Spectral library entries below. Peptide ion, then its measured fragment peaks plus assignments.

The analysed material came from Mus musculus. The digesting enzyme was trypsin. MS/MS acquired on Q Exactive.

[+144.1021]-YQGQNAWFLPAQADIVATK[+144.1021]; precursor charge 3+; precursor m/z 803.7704
peak_mz:101.071 | intensity:6 | ion:Q immonium
peak_mz:110.071 | intensity:6
peak_mz:120.081 | intensity:43 | ion:F immonium
peak_mz:130.065 | intensity:14
peak_mz:136.076 | intensity:27 | ion:Y immonium
peak_mz:141.102 | intensity:9 | ion:internal PA-CO
peak_mz:145.109 | intensity:10 | ion:intact tag
peak_mz:159.092 | intensity:47 | ion:W immonium
peak_mz:169.097 | intensity:9 | ion:internal PA
peak_mz:175.119 | intensity:16
peak_mz:178.212 | intensity:5
peak_mz:183.149 | intensity:6
peak_mz:186.123 | intensity:6
peak_mz:187.086 | intensity:7
peak_mz:244.093 | intensity:5
peak_mz:291.216 | intensity:40 | ion:y1
peak_mz:297.156 | intensity:27 | ion:internal PAQ
peak_mz:315.129 | intensity:7 | ion:internal QAD
peak_mz:347.168 | intensity:11
peak_mz:348.238 | intensity:5
peak_mz:362.251 | intensity:5
peak_mz:368.196 | intensity:5 | ion:internal PAQA
peak_mz:392.263 | intensity:24 | ion:y2
peak_mz:403.700 | intensity:11
peak_mz:404.298 | intensity:6
peak_mz:436.232 | intensity:8 | ion:b2
peak_mz:437.213 | intensity:6
peak_mz:460.252 | intensity:6
peak_mz:463.300 | intensity:43 | ion:y3
peak_mz:481.775 | intensity:12
peak_mz:483.220 | intensity:21 | ion:internal PAQAD
peak_mz:493.251 | intensity:6 | ion:b3
peak_mz:496.740 | intensity:7
peak_mz:562.369 | intensity:27 | ion:y4
peak_mz:575.279 | intensity:9
peak_mz:590.340 | intensity:6
peak_mz:596.305 | intensity:8 | ion:internal PAQADI
peak_mz:621.313 | intensity:16 | ion:b4
peak_mz:675.456 | intensity:18 | ion:y5
peak_mz:704.322 | intensity:7
peak_mz:735.355 | intensity:39 | ion:b5
peak_mz:736.293 | intensity:7
peak_mz:759.362 | intensity:5
peak_mz:778.395 | intensity:5 | ion:a6
peak_mz:789.464 | intensity:5
peak_mz:790.480 | intensity:10 | ion:y6
peak_mz:806.392 | intensity:100 | ion:b6
peak_mz:861.515 | intensity:13 | ion:y7
peak_mz:863.413 | intensity:6
peak_mz:948.476 | intensity:5
peak_mz:964.477 | intensity:15 | ion:a7
peak_mz:971.568 | intensity:6 | ion:y8-H2O
peak_mz:972.561 | intensity:7
peak_mz:982.488 | intensity:5
peak_mz:989.567 | intensity:8 | ion:y8
peak_mz:992.470 | intensity:30 | ion:b7
peak_mz:1010.482 | intensity:6
peak_mz:1031.579 | intensity:7
peak_mz:1060.614 | intensity:5 | ion:y9
peak_mz:1137.501 | intensity:6
peak_mz:1139.534 | intensity:20 | ion:b8
peak_mz:1157.667 | intensity:29 | ion:y10
peak_mz:1253.611 | intensity:5
peak_mz:1461.750 | intensity:8
How sure: 90%

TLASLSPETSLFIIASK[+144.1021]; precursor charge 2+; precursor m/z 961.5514
peak_mz:110.071 | intensity:9
peak_mz:120.081 | intensity:11 | ion:F immonium
peak_mz:136.076 | intensity:9
peak_mz:145.109 | intensity:19 | ion:intact tag
peak_mz:159.076 | intensity:10 | ion:internal AS
peak_mz:173.128 | intensity:12 | ion:internal SL-CO
peak_mz:175.119 | intensity:11
peak_mz:185.092 | intensity:6 | ion:internal SP
peak_mz:185.129 | intensity:9 | ion:internal LA
peak_mz:187.144 | intensity:100 | ion:a2
peak_mz:199.108 | intensity:10 | ion:internal PE-CO
peak_mz:201.123 | intensity:21 | ion:internal SL
peak_mz:215.139 | intensity:76 | ion:b2
peak_mz:227.102 | intensity:21 | ion:internal PE
peak_mz:233.165 | intensity:7 | ion:internal LF-CO
peak_mz:254.150 | intensity:22 | ion:internal LAS-H2O
peak_mz:261.159 | intensity:8 | ion:internal LF
peak_mz:266.149 | intensity:10
peak_mz:268.166 | intensity:6 | ion:b3-H2O
peak_mz:270.145 | intensity:7 | ion:internal SLS-H2O
peak_mz:272.160 | intensity:6 | ion:internal LAS
peak_mz:284.160 | intensity:30 | ion:internal TSL-H2O
peak_mz:286.176 | intensity:19 | ion:b3
peak_mz:288.155 | intensity:11 | ion:internal SLS
peak_mz:291.215 | intensity:45 | ion:y1
peak_mz:302.171 | intensity:13 | ion:internal TSL
peak_mz:310.140 | intensity:14 | ion:internal PET-H2O
peak_mz:314.134 | intensity:7 | ion:internal SPE
peak_mz:328.150 | intensity:29 | ion:internal PET
peak_mz:331.173 | intensity:6
peak_mz:348.191 | intensity:10 | ion:internal SLF
peak_mz:355.197 | intensity:30 | ion:b4-H2O
peak_mz:365.194 | intensity:13
peak_mz:373.207 | intensity:9 | ion:b4
peak_mz:378.247 | intensity:56 | ion:y2
peak_mz:397.171 | intensity:15
peak_mz:408.236 | intensity:6
peak_mz:415.182 | intensity:11 | ion:internal SPET
peak_mz:436.231 | intensity:48
peak_mz:449.284 | intensity:59 | ion:y3
peak_mz:461.276 | intensity:8 | ion:internal SLFI
peak_mz:477.294 | intensity:10
peak_mz:484.203 | intensity:6
peak_mz:500.271 | intensity:14
peak_mz:510.256 | intensity:14
peak_mz:528.267 | intensity:8 | ion:internal PETSL
peak_mz:555.304 | intensity:26
peak_mz:562.368 | intensity:50 | ion:y4
peak_mz:583.300 | intensity:46
peak_mz:597.287 | intensity:11
peak_mz:635.301 | intensity:11
peak_mz:647.342 | intensity:9
peak_mz:657.326 | intensity:9
peak_mz:675.335 | intensity:24 | ion:internal PETSLF
peak_mz:675.452 | intensity:30 | ion:y5
peak_mz:696.384 | intensity:7
peak_mz:701.356 | intensity:7
peak_mz:788.417 | intensity:7
peak_mz:822.521 | intensity:29 | ion:y6
peak_mz:935.600 | intensity:7 | ion:y7
peak_mz:1022.636 | intensity:7 | ion:y8
peak_mz:1059.505 | intensity:6
peak_mz:1123.684 | intensity:8 | ion:y9
peak_mz:1349.779 | intensity:15 | ion:y11
How sure: 99%

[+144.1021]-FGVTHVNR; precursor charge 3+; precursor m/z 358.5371
peak_mz:104.053 | intensity:3
peak_mz:110.071 | intensity:100 | ion:H immonium
peak_mz:111.055 | intensity:3
peak_mz:112.087 | intensity:5 | ion:R-NH3 immonium
peak_mz:120.081 | intensity:12 | ion:F immonium
peak_mz:129.102 | intensity:5
peak_mz:145.108 | intensity:41 | ion:intact tag
peak_mz:157.072 | intensity:4
peak_mz:157.109 | intensity:3 | ion:y1-H2O
peak_mz:158.093 | intensity:15 | ion:y1-NH3
peak_mz:163.118 | intensity:3
peak_mz:167.093 | intensity:3
peak_mz:175.119 | intensity:60 | ion:y1
peak_mz:193.109 | intensity:3
peak_mz:195.088 | intensity:4
peak_mz:205.097 | intensity:3
peak_mz:209.140 | intensity:14 | ion:internal HV-CO
peak_mz:211.119 | intensity:3 | ion:internal TH-CO
peak_mz:212.103 | intensity:3
peak_mz:214.119 | intensity:7 | ion:internal VN
peak_mz:216.182 | intensity:10
peak_mz:221.103 | intensity:3 | ion:internal TH-H2O
peak_mz:229.130 | intensity:3
peak_mz:231.157 | intensity:4
peak_mz:232.140 | intensity:14
peak_mz:237.135 | intensity:11 | ion:internal HV
peak_mz:238.082 | intensity:4
peak_mz:239.114 | intensity:8 | ion:internal TH
peak_mz:244.178 | intensity:12
peak_mz:254.125 | intensity:2
peak_mz:255.109 | intensity:9
peak_mz:259.152 | intensity:18
peak_mz:260.136 | intensity:4
peak_mz:263.148 | intensity:13 | ion:y4 2+
peak_mz:264.183 | intensity:4 | ion:a1
peak_mz:272.135 | intensity:25 | ion:y2-NH3
peak_mz:289.162 | intensity:24 | ion:y2
peak_mz:291.215 | intensity:8
peak_mz:292.178 | intensity:12 | ion:b1
peak_mz:312.178 | intensity:3
peak_mz:330.225 | intensity:3
peak_mz:333.167 | intensity:3
peak_mz:333.189 | intensity:5
peak_mz:338.183 | intensity:4 | ion:internal VTH
peak_mz:349.199 | intensity:19 | ion:b2
peak_mz:354.177 | intensity:4
peak_mz:371.204 | intensity:8 | ion:y3-NH3
peak_mz:388.230 | intensity:56 | ion:y3
peak_mz:402.247 | intensity:3
peak_mz:420.273 | intensity:35 | ion:a3
peak_mz:446.273 | intensity:2
peak_mz:448.268 | intensity:26 | ion:b3
peak_mz:458.309 | intensity:3
peak_mz:473.283 | intensity:5
peak_mz:498.279 | intensity:4
peak_mz:505.289 | intensity:7
peak_mz:508.263 | intensity:4 | ion:y4-NH3
peak_mz:525.290 | intensity:15 | ion:y4
peak_mz:531.305 | intensity:17 | ion:b4-H2O
peak_mz:549.316 | intensity:4 | ion:b4
peak_mz:571.358 | intensity:2
peak_mz:572.353 | intensity:11
peak_mz:573.335 | intensity:10
peak_mz:626.337 | intensity:7 | ion:y5
How sure: 99%

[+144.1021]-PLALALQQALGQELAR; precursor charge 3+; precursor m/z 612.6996
peak_mz:101.071 | intensity:17 | ion:Q immonium
peak_mz:102.055 | intensity:5 | ion:E immonium
peak_mz:110.071 | intensity:17
peak_mz:120.081 | intensity:30
peak_mz:129.066 | intensity:6
peak_mz:136.076 | intensity:25
peak_mz:145.108 | intensity:16 | ion:intact tag
peak_mz:145.114 | intensity:6
peak_mz:154.048 | intensity:6
peak_mz:157.133 | intensity:6 | ion:internal LA-CO
peak_mz:159.091 | intensity:11
peak_mz:175.119 | intensity:23 | ion:y1
peak_mz:185.128 | intensity:6 | ion:internal LA
peak_mz:197.128 | intensity:8
peak_mz:199.180 | intensity:18
peak_mz:216.097 | intensity:6
peak_mz:239.114 | intensity:6
peak_mz:240.098 | intensity:8
peak_mz:242.149 | intensity:7 | ion:internal LQ
peak_mz:246.156 | intensity:9 | ion:y2
peak_mz:254.149 | intensity:7
peak_mz:257.124 | intensity:7 | ion:internal QQ
peak_mz:291.214 | intensity:19
peak_mz:327.250 | intensity:5 | ion:a2
peak_mz:348.237 | intensity:14
peak_mz:349.709 | intensity:6
peak_mz:355.070 | intensity:8
peak_mz:356.070 | intensity:13
peak_mz:357.067 | intensity:20
peak_mz:359.241 | intensity:8 | ion:y3
peak_mz:387.097 | intensity:10
peak_mz:404.207 | intensity:6
peak_mz:405.713 | intensity:5
peak_mz:423.200 | intensity:13
peak_mz:426.284 | intensity:17 | ion:b3
peak_mz:428.298 | intensity:6
peak_mz:461.320 | intensity:13
peak_mz:471.339 | intensity:5
peak_mz:499.336 | intensity:35
peak_mz:503.278 | intensity:13
peak_mz:511.373 | intensity:5 | ion:a4
peak_mz:539.367 | intensity:37 | ion:b4
peak_mz:592.315 | intensity:6
peak_mz:602.349 | intensity:19
peak_mz:610.404 | intensity:100 | ion:b5
peak_mz:616.339 | intensity:8 | ion:y5
peak_mz:667.436 | intensity:8
peak_mz:673.361 | intensity:51 | ion:y6
peak_mz:679.396 | intensity:10
peak_mz:686.394 | intensity:22
peak_mz:701.415 | intensity:8
peak_mz:723.489 | intensity:34 | ion:b6
peak_mz:777.391 | intensity:19
peak_mz:785.467 | intensity:7
peak_mz:786.448 | intensity:29 | ion:y7
peak_mz:788.441 | intensity:8
peak_mz:810.508 | intensity:6
peak_mz:851.545 | intensity:12 | ion:b7
peak_mz:857.483 | intensity:29 | ion:y8
peak_mz:883.487 | intensity:12
peak_mz:968.519 | intensity:5 | ion:y9-NH3
peak_mz:981.587 | intensity:8
peak_mz:985.545 | intensity:15 | ion:y9
peak_mz:998.504 | intensity:12
How sure: 99%

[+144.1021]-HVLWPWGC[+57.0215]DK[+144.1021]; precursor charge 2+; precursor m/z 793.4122
peak_mz:104.111 | intensity:4
peak_mz:110.071 | intensity:16 | ion:H immonium
peak_mz:120.080 | intensity:6
peak_mz:125.071 | intensity:5
peak_mz:130.065 | intensity:3
peak_mz:136.076 | intensity:10
peak_mz:145.109 | intensity:34 | ion:intact tag
peak_mz:159.092 | intensity:12 | ion:W immonium
peak_mz:175.119 | intensity:13
peak_mz:179.064 | intensity:22
peak_mz:181.069 | intensity:7
peak_mz:182.072 | intensity:8
peak_mz:209.139 | intensity:4
peak_mz:228.182 | intensity:8
peak_mz:233.128 | intensity:3
peak_mz:237.134 | intensity:5
peak_mz:246.156 | intensity:6
peak_mz:246.193 | intensity:3
peak_mz:254.173 | intensity:3 | ion:a1
peak_mz:256.144 | intensity:9 | ion:internal WP-CO
peak_mz:258.194 | intensity:4
peak_mz:282.168 | intensity:38 | ion:b1
peak_mz:284.139 | intensity:11 | ion:internal WP
peak_mz:291.214 | intensity:79 | ion:y1
peak_mz:332.207 | intensity:7
peak_mz:340.149 | intensity:3
peak_mz:341.159 | intensity:5 | ion:internal PWG
peak_mz:350.218 | intensity:5
peak_mz:353.241 | intensity:6 | ion:a2
peak_mz:381.236 | intensity:50 | ion:b2
peak_mz:388.267 | intensity:5
peak_mz:406.241 | intensity:15 | ion:y2
peak_mz:454.276 | intensity:4
peak_mz:466.324 | intensity:8 | ion:a3
peak_mz:494.321 | intensity:37 | ion:b3
peak_mz:519.165 | intensity:3 | ion:internal WGC[+57.0215]D
peak_mz:544.319 | intensity:4
peak_mz:561.268 | intensity:3
peak_mz:566.272 | intensity:17 | ion:y3
peak_mz:575.275 | intensity:3
peak_mz:593.292 | intensity:7
peak_mz:616.215 | intensity:12 | ion:internal PWGC[+57.0215]D
peak_mz:623.294 | intensity:53 | ion:y4
peak_mz:634.229 | intensity:5
peak_mz:636.409 | intensity:11
peak_mz:652.403 | intensity:6
peak_mz:657.406 | intensity:3
peak_mz:678.382 | intensity:3
peak_mz:688.365 | intensity:3
peak_mz:706.374 | intensity:3
peak_mz:734.357 | intensity:3
peak_mz:762.322 | intensity:3
peak_mz:775.406 | intensity:4
peak_mz:802.297 | intensity:3
peak_mz:809.373 | intensity:29 | ion:y5
peak_mz:815.413 | intensity:3
peak_mz:888.417 | intensity:10 | ion:y6-H2O
peak_mz:905.423 | intensity:6
peak_mz:906.426 | intensity:100 | ion:y6
peak_mz:1075.481 | intensity:4 | ion:y7-NH3
peak_mz:1092.507 | intensity:16 | ion:y7
peak_mz:1157.535 | intensity:4
peak_mz:1205.591 | intensity:4 | ion:y8
peak_mz:1441.718 | intensity:4
How sure: 99%